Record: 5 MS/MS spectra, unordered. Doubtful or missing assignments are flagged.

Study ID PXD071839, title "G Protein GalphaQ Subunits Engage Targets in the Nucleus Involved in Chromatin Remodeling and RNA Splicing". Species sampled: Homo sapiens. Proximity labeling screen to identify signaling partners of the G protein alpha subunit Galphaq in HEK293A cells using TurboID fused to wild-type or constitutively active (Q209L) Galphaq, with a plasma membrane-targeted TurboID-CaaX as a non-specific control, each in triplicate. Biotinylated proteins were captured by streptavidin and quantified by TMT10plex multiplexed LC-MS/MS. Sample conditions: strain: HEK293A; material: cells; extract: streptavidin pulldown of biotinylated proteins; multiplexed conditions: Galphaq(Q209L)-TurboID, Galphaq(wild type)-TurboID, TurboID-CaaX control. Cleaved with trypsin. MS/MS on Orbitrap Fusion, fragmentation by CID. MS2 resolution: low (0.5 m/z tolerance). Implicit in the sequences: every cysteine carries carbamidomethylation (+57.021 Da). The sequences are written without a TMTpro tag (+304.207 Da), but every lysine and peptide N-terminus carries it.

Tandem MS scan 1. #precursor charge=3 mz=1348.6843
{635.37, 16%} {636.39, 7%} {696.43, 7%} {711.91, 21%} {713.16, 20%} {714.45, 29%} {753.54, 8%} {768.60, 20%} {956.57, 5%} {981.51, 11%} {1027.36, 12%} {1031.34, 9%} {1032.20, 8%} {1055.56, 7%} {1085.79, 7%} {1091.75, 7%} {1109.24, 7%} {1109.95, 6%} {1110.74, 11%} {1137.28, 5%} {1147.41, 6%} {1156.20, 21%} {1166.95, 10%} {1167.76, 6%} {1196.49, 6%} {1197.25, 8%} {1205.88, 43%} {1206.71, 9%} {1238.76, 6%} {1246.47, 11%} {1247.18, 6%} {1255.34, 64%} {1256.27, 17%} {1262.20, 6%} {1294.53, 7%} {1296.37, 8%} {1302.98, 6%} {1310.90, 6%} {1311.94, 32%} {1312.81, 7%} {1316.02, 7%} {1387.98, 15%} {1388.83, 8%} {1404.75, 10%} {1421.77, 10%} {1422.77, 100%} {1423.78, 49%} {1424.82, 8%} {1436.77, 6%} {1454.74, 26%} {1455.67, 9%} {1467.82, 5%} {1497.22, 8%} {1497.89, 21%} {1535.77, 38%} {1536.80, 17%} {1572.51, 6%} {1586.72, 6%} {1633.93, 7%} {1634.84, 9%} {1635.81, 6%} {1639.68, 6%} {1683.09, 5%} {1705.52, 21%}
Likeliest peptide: TM[Oxidation]TVEVEGSTVNDQQLEEVVLPSEEEGGGAGTK
ID confidence: 90%
Next best: -
Elemental formula: C157[13C]14H281N39[15N]4O66S; Error: +7.0 ppm; Bond coverage: 9 of 32; Precursor neutral mass: 4043.031 Da
Fragment ions:
{635.37, 16%}(?) {636.39, 7%}(?) {696.43, 7%}(?) {711.91, 21%}(y(12)++) {713.16, 20%}(?) {714.45, 29%}(?) {753.54, 8%}(b(4)) {768.60, 20%}(y(13)++) {956.57, 5%}(?) {981.51, 11%}(b(6)) {1027.36, 12%}(b(16)++) {1031.34, 9%}(?) {1032.20, 8%}(?) {1055.56, 7%}(?) {1085.79, 7%}(?) {1091.75, 7%}(?) {1109.24, 7%}(?) {1109.95, 6%}(?) {1110.74, 11%}(?) {1137.28, 5%}(?) {1147.41, 6%}(?) {1156.20, 21%}(b(18)++) {1166.95, 10%}(?) {1167.76, 6%}(?) {1196.49, 6%}(?) {1197.25, 8%}(?) {1205.88, 43%}(b(19)++) {1206.71, 9%}(?) {1238.76, 6%}(?) {1246.47, 11%}(?) {1247.18, 6%}(?) {1255.34, 64%}(b(20)++) {1256.27, 17%}(?) {1262.20, 6%}(?) {1294.53, 7%}(?) {1296.37, 8%}(?) {1302.98, 6%}(?) {1310.90, 6%}(?) {1311.94, 32%}(b(21)++) {1312.81, 7%}(?) {1316.02, 7%}(?) {1387.98, 15%}(?) {1388.83, 8%}(?) {1404.75, 10%}(y(12)-H2O) {1421.77, 10%}(?) {1422.77, 100%}(y(12)) {1423.78, 49%}(y(12) isotope) {1424.82, 8%}(?) {1436.77, 6%}(b(11)-H2O) {1454.74, 26%}(b(11)) {1455.67, 9%}(b(11) isotope) {1467.82, 5%}(y(26)++) {1497.22, 8%}(?) {1497.89, 21%}(?) {1535.77, 38%}(y(13)) {1536.80, 17%}(y(13) isotope) {1572.51, 6%}(?) {1586.72, 6%}(?) {1633.93, 7%}(?) {1634.84, 9%}(y(14)) {1635.81, 6%}(y(14) isotope) {1639.68, 6%}(?) {1683.09, 5%}(?) {1705.52, 21%}(?)

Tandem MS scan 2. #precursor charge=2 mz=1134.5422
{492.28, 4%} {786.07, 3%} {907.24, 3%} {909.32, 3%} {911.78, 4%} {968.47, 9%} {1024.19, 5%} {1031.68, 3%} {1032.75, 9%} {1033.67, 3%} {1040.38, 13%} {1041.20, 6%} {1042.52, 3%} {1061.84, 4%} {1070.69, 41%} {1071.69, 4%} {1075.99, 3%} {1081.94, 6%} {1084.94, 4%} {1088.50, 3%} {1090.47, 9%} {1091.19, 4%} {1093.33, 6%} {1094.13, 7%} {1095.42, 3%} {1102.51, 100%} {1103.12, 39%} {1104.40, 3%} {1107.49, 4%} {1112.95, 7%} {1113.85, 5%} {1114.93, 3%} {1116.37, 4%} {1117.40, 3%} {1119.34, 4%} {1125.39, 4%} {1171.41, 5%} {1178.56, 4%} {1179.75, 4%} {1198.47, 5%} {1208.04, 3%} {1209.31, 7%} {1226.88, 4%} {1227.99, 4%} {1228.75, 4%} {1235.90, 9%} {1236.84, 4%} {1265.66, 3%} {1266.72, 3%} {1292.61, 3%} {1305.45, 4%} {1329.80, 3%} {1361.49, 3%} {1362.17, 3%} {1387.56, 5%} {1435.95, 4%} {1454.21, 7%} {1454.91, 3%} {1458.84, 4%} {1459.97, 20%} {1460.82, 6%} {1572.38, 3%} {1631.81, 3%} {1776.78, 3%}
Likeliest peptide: LFSM[Oxidation]ENWGGATFDVAM[Oxidation]R
ID confidence: 60%
Next best: -
Precursor neutral mass: 2267.070 Da
Fragment ions:
{492.28, 4%}(y(4)) {786.07, 3%}(?) {907.24, 3%}(?) {909.32, 3%}(y(8)-NH3) {911.78, 4%}(?) {968.47, 9%}(?) {1024.19, 5%}(?) {1031.68, 3%}(?) {1032.75, 9%}(?) {1033.67, 3%}(?) {1040.38, 13%}(y(10)) {1041.20, 6%}(y(10) isotope) {1042.52, 3%}(b(6)) {1061.84, 4%}(?) {1070.69, 41%}(?) {1071.69, 4%}(?) {1075.99, 3%}(?) {1081.94, 6%}(?) {1084.94, 4%}(?) {1088.50, 3%}(?) {1090.47, 9%}(?) {1091.19, 4%}(?) {1093.33, 6%}(?) {1094.13, 7%}(?) {1095.42, 3%}(?) {1102.51, 100%}(?) {1103.12, 39%}(?) {1104.40, 3%}(?) {1107.49, 4%}(?) {1112.95, 7%}(?) {1113.85, 5%}(?) {1114.93, 3%}(?) {1116.37, 4%}(?) {1117.40, 3%}(?) {1119.34, 4%}(?) {1125.39, 4%}(?) {1171.41, 5%}(?) {1178.56, 4%}(?) {1179.75, 4%}(?) {1198.47, 5%}(?) {1208.04, 3%}(?) {1209.31, 7%}(?) {1226.88, 4%}(?) {1227.99, 4%}(?) {1228.75, 4%}(?) {1235.90, 9%}(?) {1236.84, 4%}(?) {1265.66, 3%}(?) {1266.72, 3%}(?) {1292.61, 3%}(?) {1305.45, 4%}(?) {1329.80, 3%}(?) {1361.49, 3%}(?) {1362.17, 3%}(?) {1387.56, 5%}(?) {1435.95, 4%}(?) {1454.21, 7%}(?) {1454.91, 3%}(?) {1458.84, 4%}(?) {1459.97, 20%}(?) {1460.82, 6%}(?) {1572.38, 3%}(?) {1631.81, 3%}(?) {1776.78, 3%}(b(13))

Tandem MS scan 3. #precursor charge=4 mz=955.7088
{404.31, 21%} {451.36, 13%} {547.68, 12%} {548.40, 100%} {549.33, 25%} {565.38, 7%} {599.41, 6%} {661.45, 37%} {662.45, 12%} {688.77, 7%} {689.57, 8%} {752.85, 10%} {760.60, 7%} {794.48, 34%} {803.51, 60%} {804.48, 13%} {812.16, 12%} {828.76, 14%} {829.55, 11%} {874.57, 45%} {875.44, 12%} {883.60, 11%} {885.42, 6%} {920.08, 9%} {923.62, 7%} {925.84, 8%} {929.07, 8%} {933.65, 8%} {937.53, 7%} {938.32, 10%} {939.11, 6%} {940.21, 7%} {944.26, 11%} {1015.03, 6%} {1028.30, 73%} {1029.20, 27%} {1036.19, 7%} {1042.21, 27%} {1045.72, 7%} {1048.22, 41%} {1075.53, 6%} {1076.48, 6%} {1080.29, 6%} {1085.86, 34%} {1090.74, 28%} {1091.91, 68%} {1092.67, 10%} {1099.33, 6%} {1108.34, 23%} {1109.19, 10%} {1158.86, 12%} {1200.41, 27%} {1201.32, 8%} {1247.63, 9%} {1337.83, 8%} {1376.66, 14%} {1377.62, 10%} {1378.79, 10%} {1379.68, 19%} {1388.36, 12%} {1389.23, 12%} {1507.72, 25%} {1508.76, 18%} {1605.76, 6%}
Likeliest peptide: VPDDEEEEEQTCPSTFSEEMTPTSVIPK
ID confidence: 90%
Next best: -
Elemental formula: C150[13C]14H257N33[15N]4O62S2; Error: +4.5 ppm; Bond coverage: 14 of 27; Precursor neutral mass: 3818.806 Da
Fragment ions:
{404.31, 21%}(b(1)) {451.36, 13%}(y(1)) {547.68, 12%}(?) {548.40, 100%}(y(2)) {549.33, 25%}(y(2) isotope) {565.38, 7%}(?) {599.41, 6%}(b(3)-NH3) {661.45, 37%}(y(3)) {662.45, 12%}(y(3) isotope) {688.77, 7%}(?) {689.57, 8%}(?) {752.85, 10%}(b(10)++) {760.60, 7%}(y(4)) {794.48, 34%}(?) {803.51, 60%}(b(11)++) {804.48, 13%}(?) {812.16, 12%}(y(12)++) {828.76, 14%}(?) {829.55, 11%}(?) {874.57, 45%}(?) {875.44, 12%}(?) {883.60, 11%}(b(12)++) {885.42, 6%}(y(13)++) {920.08, 9%}(?) {923.62, 7%}(?) {925.84, 8%}(?) {929.07, 8%}(?) {933.65, 8%}(?) {937.53, 7%}(?) {938.32, 10%}(?) {939.11, 6%}(?) {940.21, 7%}(?) {944.26, 11%}(?) {1015.03, 6%}(?) {1028.30, 73%}(y(16)++) {1029.20, 27%}(?) {1036.19, 7%}(?) {1042.21, 27%}(?) {1045.72, 7%}(y(7)) {1048.22, 41%}(?) {1075.53, 6%}(?) {1076.48, 6%}(?) {1080.29, 6%}(?) {1085.86, 34%}(?) {1090.74, 28%}(b(16)-H2O++) {1091.91, 68%}(?) {1092.67, 10%}(?) {1099.33, 6%}(?) {1108.34, 23%}(y(17)++) {1109.19, 10%}(?) {1158.86, 12%}(y(18)++) {1200.41, 27%}(?) {1201.32, 8%}(?) {1247.63, 9%}(b(8)) {1337.83, 8%}(b(20)++) {1376.66, 14%}(b(9)) {1377.62, 10%}(b(9) isotope) {1378.79, 10%}(?) {1379.68, 19%}(?) {1388.36, 12%}(b(21)++) {1389.23, 12%}(?) {1507.72, 25%}(?) {1508.76, 18%}(?) {1605.76, 6%}(b(11))

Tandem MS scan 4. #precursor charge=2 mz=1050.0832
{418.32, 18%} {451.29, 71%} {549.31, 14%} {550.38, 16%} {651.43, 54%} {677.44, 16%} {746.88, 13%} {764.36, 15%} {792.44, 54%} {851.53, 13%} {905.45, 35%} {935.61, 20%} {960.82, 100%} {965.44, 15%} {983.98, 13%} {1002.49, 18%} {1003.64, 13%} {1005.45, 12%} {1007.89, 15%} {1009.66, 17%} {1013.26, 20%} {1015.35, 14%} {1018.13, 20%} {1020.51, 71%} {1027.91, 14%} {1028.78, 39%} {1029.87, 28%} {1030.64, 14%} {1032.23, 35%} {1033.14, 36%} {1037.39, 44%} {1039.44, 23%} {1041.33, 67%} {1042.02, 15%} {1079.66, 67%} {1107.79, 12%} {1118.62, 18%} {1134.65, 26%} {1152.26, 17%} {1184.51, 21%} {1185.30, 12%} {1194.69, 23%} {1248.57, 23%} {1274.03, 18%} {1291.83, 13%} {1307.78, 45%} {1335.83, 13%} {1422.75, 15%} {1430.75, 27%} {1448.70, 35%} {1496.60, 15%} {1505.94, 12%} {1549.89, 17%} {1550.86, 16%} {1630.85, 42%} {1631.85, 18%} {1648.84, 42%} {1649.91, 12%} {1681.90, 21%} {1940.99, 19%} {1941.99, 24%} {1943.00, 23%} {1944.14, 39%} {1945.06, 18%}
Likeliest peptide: LMQDLDNNSITVK
ID confidence: 99%
Next best: -
Elemental formula: C78[13C]14H157N19[15N]4O29S; Error: -3.4 ppm; Bond coverage: 11 of 12; Precursor neutral mass: 2098.152 Da
Fragment ions:
{418.32, 18%}(b(1)) {451.29, 71%}(y(1)) {549.31, 14%}(b(2)) {550.38, 16%}(y(2)) {651.43, 54%}(y(3)) {677.44, 16%}(b(3)) {746.88, 13%}(?) {764.36, 15%}(a(4) or y(4)) {792.44, 54%}(b(4)) {851.53, 13%}(y(5)) {905.45, 35%}(b(5)) {935.61, 20%}(?) {960.82, 100%}(?) {965.44, 15%}(?) {983.98, 13%}(?) {1002.49, 18%}(b(6)-H2O) {1003.64, 13%}(b(6)-H2O isotope) {1005.45, 12%}(?) {1007.89, 15%}(?) {1009.66, 17%}(?) {1013.26, 20%}(?) {1015.35, 14%}(?) {1018.13, 20%}(?) {1020.51, 71%}(b(6)) {1027.91, 14%}(?) {1028.78, 39%}(?) {1029.87, 28%}(?) {1030.64, 14%}(?) {1032.23, 35%}(?) {1033.14, 36%}(?) {1037.39, 44%}(?) {1039.44, 23%}(?) {1041.33, 67%}(prec-H2O++) {1042.02, 15%}(prec-NH3++) {1079.66, 67%}(y(7)) {1107.79, 12%}(?) {1118.62, 18%}(?) {1134.65, 26%}(b(7)) {1152.26, 17%}(?) {1184.51, 21%}(?) {1185.30, 12%}(?) {1194.69, 23%}(y(8)) {1248.57, 23%}(b(8)) {1274.03, 18%}(?) {1291.83, 13%}(?) {1307.78, 45%}(y(9)) {1335.83, 13%}(?) {1422.75, 15%}(y(10)) {1430.75, 27%}(b(10)-H2O) {1448.70, 35%}(b(10)) {1496.60, 15%}(?) {1505.94, 12%}(?) {1549.89, 17%}(b(11)) {1550.86, 16%}(y(11)) {1630.85, 42%}(b(12)-H2O) {1631.85, 18%}(?) {1648.84, 42%}(b(12)) {1649.91, 12%}(b(12) isotope) {1681.90, 21%}(y(12)) {1940.99, 19%}(?) {1941.99, 24%}(?) {1943.00, 23%}(?) {1944.14, 39%}(?) {1945.06, 18%}(?)

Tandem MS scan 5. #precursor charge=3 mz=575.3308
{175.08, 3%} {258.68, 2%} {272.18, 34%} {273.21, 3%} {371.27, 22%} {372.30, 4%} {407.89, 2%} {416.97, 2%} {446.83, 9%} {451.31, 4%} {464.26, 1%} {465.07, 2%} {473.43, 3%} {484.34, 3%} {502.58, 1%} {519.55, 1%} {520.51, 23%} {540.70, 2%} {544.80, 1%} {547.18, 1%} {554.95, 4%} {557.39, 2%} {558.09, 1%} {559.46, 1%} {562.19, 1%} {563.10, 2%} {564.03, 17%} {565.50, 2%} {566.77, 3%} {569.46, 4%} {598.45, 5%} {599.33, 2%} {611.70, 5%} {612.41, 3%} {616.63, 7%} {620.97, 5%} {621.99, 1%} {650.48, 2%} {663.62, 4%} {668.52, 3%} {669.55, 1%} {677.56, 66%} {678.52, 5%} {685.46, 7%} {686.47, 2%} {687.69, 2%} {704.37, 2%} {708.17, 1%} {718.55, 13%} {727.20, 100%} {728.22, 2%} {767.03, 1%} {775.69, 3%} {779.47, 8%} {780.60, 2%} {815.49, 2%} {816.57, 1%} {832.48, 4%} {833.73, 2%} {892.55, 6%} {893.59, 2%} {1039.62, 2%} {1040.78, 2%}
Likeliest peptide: ITMELFSNIVPR
ID confidence: 99%
Next best: -
Elemental formula: C72[13C]7H131N17[15N]2O21S; Error: +2.5 ppm; Bond coverage: 9 of 11; Precursor neutral mass: 1722.971 Da
Fragment ions:
{175.08, 3%}(y(1)) {258.68, 2%}(?) {272.18, 34%}(y(2)) {273.21, 3%}(?) {371.27, 22%}(y(3)) {372.30, 4%}(y(3) isotope) {407.89, 2%}(?) {416.97, 2%}(y(7)++) {446.83, 9%}(b(5)++) {451.31, 4%}(?) {464.26, 1%}(?) {465.07, 2%}(?) {473.43, 3%}(y(8)++) {484.34, 3%}(y(4)) {502.58, 1%}(?) {519.55, 1%}(?) {520.51, 23%}(b(6)++) {540.70, 2%}(?) {544.80, 1%}(?) {547.18, 1%}(?) {554.95, 4%}(b(7)-H2O++) {557.39, 2%}(?) {558.09, 1%}(?) {559.46, 1%}(?) {562.19, 1%}(?) {563.10, 2%}(?) {564.03, 17%}(b(7)++) {565.50, 2%}(?) {566.77, 3%}(?) {569.46, 4%}(?) {598.45, 5%}(y(5)) {599.33, 2%}(y(5) isotope) {611.70, 5%}(?) {612.41, 3%}(?) {616.63, 7%}(?) {620.97, 5%}(b(8)++) {621.99, 1%}(?) {650.48, 2%}(b(3)) {663.62, 4%}(?) {668.52, 3%}(?) {669.55, 1%}(?) {677.56, 66%}(b(9)++) {678.52, 5%}(?) {685.46, 7%}(y(6)) {686.47, 2%}(y(6) isotope) {687.69, 2%}(?) {704.37, 2%}(?) {708.17, 1%}(?) {718.55, 13%}(?) {727.20, 100%}(b(10)++) {728.22, 2%}(?) {767.03, 1%}(?) {775.69, 3%}(b(11)++) {779.47, 8%}(b(4)) {780.60, 2%}(b(4) isotope) {815.49, 2%}(?) {816.57, 1%}(?) {832.48, 4%}(y(7)) {833.73, 2%}(?) {892.55, 6%}(b(5)) {893.59, 2%}(b(5) isotope) {1039.62, 2%}(b(6)) {1040.78, 2%}(b(6) isotope)